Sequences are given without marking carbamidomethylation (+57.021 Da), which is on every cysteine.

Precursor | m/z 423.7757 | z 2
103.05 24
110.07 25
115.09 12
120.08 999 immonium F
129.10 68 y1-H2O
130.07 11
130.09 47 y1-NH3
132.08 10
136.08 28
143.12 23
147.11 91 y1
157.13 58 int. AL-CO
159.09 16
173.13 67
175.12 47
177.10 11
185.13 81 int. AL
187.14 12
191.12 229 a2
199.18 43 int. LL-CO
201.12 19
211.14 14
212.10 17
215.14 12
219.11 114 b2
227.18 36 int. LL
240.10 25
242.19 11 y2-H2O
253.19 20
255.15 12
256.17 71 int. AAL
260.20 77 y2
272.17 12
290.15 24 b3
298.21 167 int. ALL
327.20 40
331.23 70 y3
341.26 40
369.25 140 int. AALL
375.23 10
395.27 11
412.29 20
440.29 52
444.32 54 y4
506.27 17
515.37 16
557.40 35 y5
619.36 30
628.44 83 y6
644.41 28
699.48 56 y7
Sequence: FAALLAIK - 0.99
PTMs: none
Formula: C42H71N9O9
Intensity explained: 79%
Bonds covered: 7 of 7
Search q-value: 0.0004
Observed mass: 845.537 Da
Order not fixed by the main ion series: none

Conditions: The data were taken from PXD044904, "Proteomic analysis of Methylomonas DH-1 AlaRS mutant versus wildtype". The origin of the sample is Methylomonas sp. Sample details: strain: DH-1; material: cells; medium: nitrate mineral salts medium with 20% methane. Enzymatic digestion was performed using trypsin. Fragment spectra were generated by HCD and measured on Q Exactive Plus.